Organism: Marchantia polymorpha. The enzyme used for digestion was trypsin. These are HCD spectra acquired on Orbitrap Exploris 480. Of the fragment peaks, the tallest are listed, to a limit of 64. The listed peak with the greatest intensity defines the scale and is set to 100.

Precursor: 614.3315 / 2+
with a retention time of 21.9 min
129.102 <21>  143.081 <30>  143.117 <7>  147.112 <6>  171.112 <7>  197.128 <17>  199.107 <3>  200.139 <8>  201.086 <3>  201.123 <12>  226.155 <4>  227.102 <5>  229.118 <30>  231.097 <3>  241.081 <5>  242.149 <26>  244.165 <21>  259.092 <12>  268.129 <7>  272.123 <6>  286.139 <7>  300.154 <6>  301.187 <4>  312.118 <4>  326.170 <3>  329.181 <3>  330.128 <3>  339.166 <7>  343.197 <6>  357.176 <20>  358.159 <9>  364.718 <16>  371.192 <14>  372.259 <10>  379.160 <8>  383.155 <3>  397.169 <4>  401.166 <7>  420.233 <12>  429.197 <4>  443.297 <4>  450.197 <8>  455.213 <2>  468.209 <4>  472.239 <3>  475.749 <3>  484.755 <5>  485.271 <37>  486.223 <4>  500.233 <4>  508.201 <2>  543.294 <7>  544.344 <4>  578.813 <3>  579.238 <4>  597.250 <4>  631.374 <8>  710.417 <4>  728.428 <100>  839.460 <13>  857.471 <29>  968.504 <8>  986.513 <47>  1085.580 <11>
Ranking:
1. AAVEEPSTAKPK | firm, 99%
Mods: none
Calculated mass: 1226.6507 Da
Cleavages seen: 11 of 11
Labelled peaks: y1-H2O 129.102, b2 143.081, int(AV-CO) 143.117, y1 147.112, int(AV) 171.112, int(EP-CO) 199.107, int(AK) 200.139, int(VE-CO) 201.123, y2-H2O 226.155, int(EP) 227.102, int(VE) 229.118, int(EE-CO) 231.097, int(EE-H2O) 241.081, b3 242.149, y2 244.165, int(EE) 259.092, int(PST-H2O) 268.129, int(PST) 286.139, int(AVE) 300.154, int(TAK) 301.187, a4 343.197, int(PSTA) 357.176, int(VEE) 358.159, y7 2+ 364.718, b4 371.192, y3 372.259, y8-H2O 2+ 420.233, int(AVEE) 429.197, y4 443.297, int(VEEP) 455.213, a5 472.239, y9-H2O 2+ 484.755, int(PSTAK) 485.271, b5 500.233, y10 2+ 543.294, y5 544.344, y11 2+ 578.813, y6 631.374, y7-H2O 710.417, y7 728.428, y8-H2O 839.460, y8 857.471, y9-H2O 968.504, y9 986.513, y10 1085.580